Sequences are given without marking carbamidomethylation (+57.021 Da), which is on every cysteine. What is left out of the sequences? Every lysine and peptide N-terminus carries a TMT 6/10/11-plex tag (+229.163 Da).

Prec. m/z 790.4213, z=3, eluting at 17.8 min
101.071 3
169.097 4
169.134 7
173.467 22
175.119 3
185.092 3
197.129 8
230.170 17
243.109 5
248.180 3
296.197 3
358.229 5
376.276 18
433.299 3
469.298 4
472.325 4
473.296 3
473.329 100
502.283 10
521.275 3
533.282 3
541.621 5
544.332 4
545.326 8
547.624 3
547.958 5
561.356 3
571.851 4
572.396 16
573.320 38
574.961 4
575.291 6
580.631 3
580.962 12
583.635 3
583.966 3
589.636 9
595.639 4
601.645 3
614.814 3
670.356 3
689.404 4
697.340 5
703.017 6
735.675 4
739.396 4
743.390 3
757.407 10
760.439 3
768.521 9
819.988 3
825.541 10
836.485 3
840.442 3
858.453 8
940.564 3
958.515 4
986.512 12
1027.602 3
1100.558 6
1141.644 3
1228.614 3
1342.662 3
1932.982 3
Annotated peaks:
- 376.28: y1
- 473.33: y2
- 572.40: y3
- 768.52: y5
- 825.54: y6
- 940.56: y7
- 1027.60: y8
- 1141.64: y9
- 358.23: b1
- 502.28: b3
- 573.32: b4
- 757.41: b6
- 858.45: b7
- 986.51: b8
- 1100.56: b9
- 1228.61: b10
- 1342.66: b11
- 739.40: b6-H2O
- 840.44: b7-H2O
- 545.33: a4
- 958.52: a8
- 169.10: internal AP
- 169.13: internal PV-CO
- 185.09: internal PS
- 197.13: internal PV
- 243.11: internal QN
- 296.20: internal PVV
- 101.07: immonium Q
- 230.17: intact tag
Likeliest peptide: QGSAPSTQNQNSN[Deamidated]GPVVPK
P(correct): 99%
Mods: deamidation on N13
Formula: C94[13C]8H167N27[15N]2O35
Monoisotopic mass: 2368.2388 Da
Error: +1.4 ppm
Intensity explained: 67%
Bonds covered: 15 of 18
Precursor neutral mass: 2368.242 Da

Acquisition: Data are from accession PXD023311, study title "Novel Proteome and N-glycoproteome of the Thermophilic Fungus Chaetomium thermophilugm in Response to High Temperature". This one is from Thermochaetoides thermophila. Recorded for this sample: strain: CGMCC 3.17990; material: mycelium; medium: CCM medium; time: 3 days growth; temperature: 30, 50 and 55 °C mixed in one TMT set; fraction: 2. Protease: trypsin. Tandem mass spectra were obtained on Q Exactive Plus by means of HCD fragmentation.